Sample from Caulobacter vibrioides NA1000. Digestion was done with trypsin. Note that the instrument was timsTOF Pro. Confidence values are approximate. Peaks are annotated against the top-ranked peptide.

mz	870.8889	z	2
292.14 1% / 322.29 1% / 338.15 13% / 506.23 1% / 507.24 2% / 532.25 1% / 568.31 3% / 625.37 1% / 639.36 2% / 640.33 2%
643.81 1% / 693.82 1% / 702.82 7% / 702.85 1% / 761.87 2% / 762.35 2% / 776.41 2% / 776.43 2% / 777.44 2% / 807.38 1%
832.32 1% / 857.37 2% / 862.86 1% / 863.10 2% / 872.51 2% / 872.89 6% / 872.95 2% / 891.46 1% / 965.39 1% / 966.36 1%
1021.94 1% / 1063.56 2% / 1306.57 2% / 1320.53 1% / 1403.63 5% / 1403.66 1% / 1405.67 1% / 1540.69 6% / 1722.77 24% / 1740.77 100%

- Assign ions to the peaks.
  338.15: b3
506.23: b5
532.25: y9++
568.31: y4
639.36: y5
693.82: y13-NH3++
762.35: y14-NH3++
776.41: y6
832.32: b9-H2O
891.46: y7
1306.57: y12
1320.53: b13
1403.63: y13
1540.69: y14
1740.77: prec

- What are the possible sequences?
  EAHPAGDGDDHAFVFR (confident)

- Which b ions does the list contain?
  b3, b5 and b13.

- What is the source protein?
  Dihydrofolate reductase (CCNA_02210, A0A0H3C9U0), residues 151 to 166.

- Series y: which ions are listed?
  y4, y5, y6, y7, y9, y12, y13 and y14.